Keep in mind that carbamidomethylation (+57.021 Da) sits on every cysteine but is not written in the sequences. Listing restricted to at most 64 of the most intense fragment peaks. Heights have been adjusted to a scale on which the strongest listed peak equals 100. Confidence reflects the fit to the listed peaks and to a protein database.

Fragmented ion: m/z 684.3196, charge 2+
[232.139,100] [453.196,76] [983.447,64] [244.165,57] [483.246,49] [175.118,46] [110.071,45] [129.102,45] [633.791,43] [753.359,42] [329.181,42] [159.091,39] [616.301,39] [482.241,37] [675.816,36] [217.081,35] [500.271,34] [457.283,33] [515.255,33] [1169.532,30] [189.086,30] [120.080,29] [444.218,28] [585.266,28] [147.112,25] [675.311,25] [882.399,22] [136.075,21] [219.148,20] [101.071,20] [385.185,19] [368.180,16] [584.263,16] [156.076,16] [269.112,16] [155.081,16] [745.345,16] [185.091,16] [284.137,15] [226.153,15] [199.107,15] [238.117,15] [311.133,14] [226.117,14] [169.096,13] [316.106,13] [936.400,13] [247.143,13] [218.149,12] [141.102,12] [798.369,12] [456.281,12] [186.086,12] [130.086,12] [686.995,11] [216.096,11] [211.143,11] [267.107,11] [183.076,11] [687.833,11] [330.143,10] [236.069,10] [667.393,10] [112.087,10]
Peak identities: [(175.118, "y1+"), (232.139, "y2+"), (444.218, "y4+"), (515.255, "y5+"), (616.301, "y6+"), (753.359, "y7+"), (882.399, "y8+"), (983.447, "y9+"), (1169.532, "y10+"), (585.266, "y10++"), (633.791, "y11++"), (199.107, "b2+"), (385.185, "b3+"), (330.143, "y3-NH3+"), (368.180, "y7-H2O++"), (675.311, "prec-H2O++"), (141.102, "internal AP-CO"), (169.096, "internal AP"), (267.107, "internal EH"), (284.137, "internal PW"), (110.071, "H immonium"), (112.087, "R-NH3 immonium"), (159.091, "W immonium"), (675.816, "prec-H2O++ isotope")]
Rank 1: TPWTEHTAPDGR (very strong, 99%)
PTMs: none; Chemical formula: C59H86N18O20; Monoisotopic mass: 1366.6266 Da; Mass error: -1.4 ppm; Share of listed intensity explained: 46%; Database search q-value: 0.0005; Order taken from the database: P9-D10

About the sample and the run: Organism(s): Actinia fragacea. Proteome survey of the sea anemone Actinia fragacea, comparing the venomous nematocyst extract with four tissues (acrorhagi, tentacles, mesenteric filaments, column) and mucus secretion. Nematocysts were isolated from pooled tentacles of specimen batches, and tissues and mucus were dissected from three specimens, to catalogue toxins, antimicrobial peptides and other bioactive proteins. Proteins were cut into peptides with trypsin. The data come from Q Exactive HF.